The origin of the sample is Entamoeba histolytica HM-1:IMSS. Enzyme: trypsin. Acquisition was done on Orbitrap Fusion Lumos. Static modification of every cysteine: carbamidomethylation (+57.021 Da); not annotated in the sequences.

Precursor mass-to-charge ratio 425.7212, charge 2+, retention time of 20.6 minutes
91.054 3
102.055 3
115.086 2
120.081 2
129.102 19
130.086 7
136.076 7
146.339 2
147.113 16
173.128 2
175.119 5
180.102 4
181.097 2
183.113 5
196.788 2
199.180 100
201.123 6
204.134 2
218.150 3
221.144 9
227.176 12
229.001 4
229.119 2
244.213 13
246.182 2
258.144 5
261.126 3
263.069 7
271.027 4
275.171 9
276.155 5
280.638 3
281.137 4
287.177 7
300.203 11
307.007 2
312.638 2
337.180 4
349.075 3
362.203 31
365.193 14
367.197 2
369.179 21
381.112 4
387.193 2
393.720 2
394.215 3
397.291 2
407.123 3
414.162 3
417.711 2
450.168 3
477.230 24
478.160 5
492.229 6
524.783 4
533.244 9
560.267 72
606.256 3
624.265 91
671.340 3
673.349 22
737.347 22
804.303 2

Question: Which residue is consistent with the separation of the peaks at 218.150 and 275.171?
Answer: The distance between the peaks is 57.021, which fits the residue mass of glycine (G), 57.021.

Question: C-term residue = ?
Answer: Lysine (K)

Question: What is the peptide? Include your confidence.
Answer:
- LIM(ox)DSGAK	very strong

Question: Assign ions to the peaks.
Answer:
199.180  a2
624.265  y6
560.267  y6-CH4SO
362.203  y4
477.230  y5
737.347  y7
673.349  y7-CH4SO
369.179  y7++
129.102  y1-H2O
147.113  y1
227.176  b2
275.171  y3
263.069  int. M(ox)D
130.086  y1-NH3
201.123  y2-NH3
258.144  y3-NH3
337.180  y7-CH4SO++
606.256  y6-H2O
407.123  int. M(ox)DSG
218.150  y2
280.638  y6-CH4SO++
261.126  int. IM(ox)
393.720  parent-CH4SO++
312.638  y6++